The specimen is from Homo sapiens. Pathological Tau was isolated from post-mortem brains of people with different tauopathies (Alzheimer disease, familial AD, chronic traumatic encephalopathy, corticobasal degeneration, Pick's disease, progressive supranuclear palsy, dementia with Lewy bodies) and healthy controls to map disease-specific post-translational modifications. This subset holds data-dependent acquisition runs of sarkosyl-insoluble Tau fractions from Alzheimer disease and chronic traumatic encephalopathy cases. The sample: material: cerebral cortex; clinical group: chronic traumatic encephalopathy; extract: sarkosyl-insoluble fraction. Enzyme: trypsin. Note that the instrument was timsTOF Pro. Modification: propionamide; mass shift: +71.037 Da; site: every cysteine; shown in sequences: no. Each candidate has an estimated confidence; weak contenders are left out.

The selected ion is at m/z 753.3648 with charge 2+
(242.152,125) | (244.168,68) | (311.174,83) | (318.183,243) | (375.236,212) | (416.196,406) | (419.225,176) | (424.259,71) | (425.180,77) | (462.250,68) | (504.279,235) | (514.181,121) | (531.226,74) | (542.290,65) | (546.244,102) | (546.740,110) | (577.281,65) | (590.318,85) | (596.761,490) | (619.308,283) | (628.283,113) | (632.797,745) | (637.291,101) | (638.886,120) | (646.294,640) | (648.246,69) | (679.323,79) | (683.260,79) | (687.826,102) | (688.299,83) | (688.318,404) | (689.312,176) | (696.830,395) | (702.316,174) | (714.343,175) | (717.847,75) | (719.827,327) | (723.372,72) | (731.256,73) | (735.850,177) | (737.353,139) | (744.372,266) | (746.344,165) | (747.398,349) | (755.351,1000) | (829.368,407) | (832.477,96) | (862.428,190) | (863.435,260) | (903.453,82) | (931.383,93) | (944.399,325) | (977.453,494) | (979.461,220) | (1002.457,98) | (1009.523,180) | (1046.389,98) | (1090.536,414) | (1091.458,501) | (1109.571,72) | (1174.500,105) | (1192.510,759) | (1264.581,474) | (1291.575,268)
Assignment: LQCLDDKDESIR (prob. 99%)
Modified residues: only the fixed ones
Precursor error: -2.7 ppm
Intensity explained: 37%
Cleavages seen: 9 of 11
Protein match: AP-3 complex subunit delta-1 (AP3D1, O14617)
Precursor neutral mass: 1504.715 Da
Specificity: one end was not made by the enzyme
Residues the ladder does not order: S10-R12
Marked peaks:
242.152 b2
375.236 y3
416.196 b3
504.279 y4
531.226 int. QCLD
619.308 y5
632.797 y10++
687.826 y11-H2O++
688.318 y11-NH3++
696.830 y11++
744.372 precursor-H2O++
747.398 y6
862.428 y7
977.453 y8
1002.457 b8
1090.536 y9
1264.581 y10